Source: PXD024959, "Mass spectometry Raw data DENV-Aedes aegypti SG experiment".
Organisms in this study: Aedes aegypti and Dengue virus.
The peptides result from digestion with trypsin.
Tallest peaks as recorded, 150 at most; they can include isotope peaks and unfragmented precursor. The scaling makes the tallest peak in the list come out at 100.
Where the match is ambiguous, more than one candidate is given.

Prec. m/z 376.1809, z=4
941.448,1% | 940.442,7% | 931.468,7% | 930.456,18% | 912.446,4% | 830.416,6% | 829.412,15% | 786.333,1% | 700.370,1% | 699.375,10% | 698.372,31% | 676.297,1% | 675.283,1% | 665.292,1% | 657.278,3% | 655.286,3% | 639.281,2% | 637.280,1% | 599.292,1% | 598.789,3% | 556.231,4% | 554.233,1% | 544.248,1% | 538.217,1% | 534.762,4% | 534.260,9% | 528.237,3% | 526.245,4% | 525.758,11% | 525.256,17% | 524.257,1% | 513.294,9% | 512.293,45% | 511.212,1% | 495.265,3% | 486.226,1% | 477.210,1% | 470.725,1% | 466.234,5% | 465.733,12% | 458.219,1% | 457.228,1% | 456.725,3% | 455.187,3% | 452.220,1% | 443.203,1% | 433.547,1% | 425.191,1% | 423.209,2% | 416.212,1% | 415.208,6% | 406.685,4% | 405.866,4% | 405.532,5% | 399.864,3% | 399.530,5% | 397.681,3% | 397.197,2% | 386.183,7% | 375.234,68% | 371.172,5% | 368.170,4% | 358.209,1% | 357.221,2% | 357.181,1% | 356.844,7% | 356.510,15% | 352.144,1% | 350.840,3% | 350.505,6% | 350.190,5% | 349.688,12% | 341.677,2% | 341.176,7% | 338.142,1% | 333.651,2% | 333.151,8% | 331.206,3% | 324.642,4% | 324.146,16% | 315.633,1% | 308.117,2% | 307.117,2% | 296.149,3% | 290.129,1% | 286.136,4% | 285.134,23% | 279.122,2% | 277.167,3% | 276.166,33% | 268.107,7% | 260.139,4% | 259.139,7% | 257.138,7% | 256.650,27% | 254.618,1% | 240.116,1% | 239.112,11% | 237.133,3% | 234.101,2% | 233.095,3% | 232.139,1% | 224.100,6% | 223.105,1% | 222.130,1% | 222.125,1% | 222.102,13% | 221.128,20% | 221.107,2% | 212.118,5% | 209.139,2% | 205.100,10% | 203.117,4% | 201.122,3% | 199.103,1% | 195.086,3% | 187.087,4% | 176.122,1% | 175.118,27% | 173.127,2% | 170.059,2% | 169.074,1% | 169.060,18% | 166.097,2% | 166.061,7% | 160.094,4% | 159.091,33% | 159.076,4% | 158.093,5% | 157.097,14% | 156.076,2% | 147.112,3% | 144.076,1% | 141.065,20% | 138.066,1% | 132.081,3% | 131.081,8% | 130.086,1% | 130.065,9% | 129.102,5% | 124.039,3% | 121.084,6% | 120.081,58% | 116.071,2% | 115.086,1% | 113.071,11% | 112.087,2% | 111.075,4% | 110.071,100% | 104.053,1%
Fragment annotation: 175.118 (y1 +R), 276.166 (y2 +T), 512.293 (y4 +HV), 256.650 (y4^2), 698.372 (y5 +W), 349.688 (y5^2), 829.412 (y6 +M), 415.208 (y6^2), 930.456 (y7 +T), 465.733 (y7^2), 534.260 (y8^2 +H), 356.510 (y8^3), 405.532 (y9^3 +F), 458.219 (y11^3 +GT), 443.203 (b11^3), 158.093 (y1-NH3), 259.139 (y2-NH3), 357.221 (y3-H2O), 358.209 (y3-NH3), 495.265 (y4-NH3), 341.176 (y5-NH3^2), 912.446 (y7-H2O), 456.725 (y7-H2O^2), 525.256 (y8-H2O^2), 598.789 (y9-H2O^2), 169.060 (b2-H2O), 554.233 (b5-H2O), 655.286 (b6-H2O), 159.076 (a2), 173.127 (int(VT-CO)), 201.122 (int(VT)), 205.100 (int(TM-CO)), 209.139 (int(HV-CO)), 233.095 (int(TM)), 237.133 (int(HV)), 239.112 (int(HT)), 257.138 (int(FH-CO)), 285.134 (int(FH)), 296.149 (int(WH-CO)), 324.146 (int(WH)), 368.170 (int(TFH-H2O)), 386.183 (int(TFH)), 455.187 (int(MWH)), 524.257 (int(WHVT)), 556.231 (int(HTMW)), 104.053 (imm. M), 110.071 (imm. H), 112.087 (imm. R-NH3), 120.081 (imm. F), 159.091 (imm. W), 111.075 (imm. H isotope), 121.084 (imm. F isotope), 160.094 (imm. W isotope), 176.122 (y1 isotope), 240.116 (int(HT) isotope), 277.167 (y2 isotope), 286.136 (int(FH) isotope), 341.677 (y5-NH3^2 isotope), 350.190 (y5^2 isotope), 356.844 (y8^3 isotope), 357.181 (y8^3 2nd isotope), 405.866 (y9^3 isotope), 457.228 (y7-H2O^2 isotope), 466.234 (y7^2 isotope), 513.294 (y4 isotope), 525.758 (y8-H2O^2 isotope), 534.762 (y8^2 isotope), 599.292 (y9-H2O^2 isotope), 699.375 (y5 isotope), 830.416 (y6 isotope)
Sequence: EGTFHTMWHVTR
Confidence: firm
Mods: none
Chemical formula: C67H96N20O18S
Monoisotopic mass: 1500.6932 Da
Precursor mass error: +0.8 ppm
Intensity explained: 68%
Residues the ladder does not order: G2-T3, H9-V10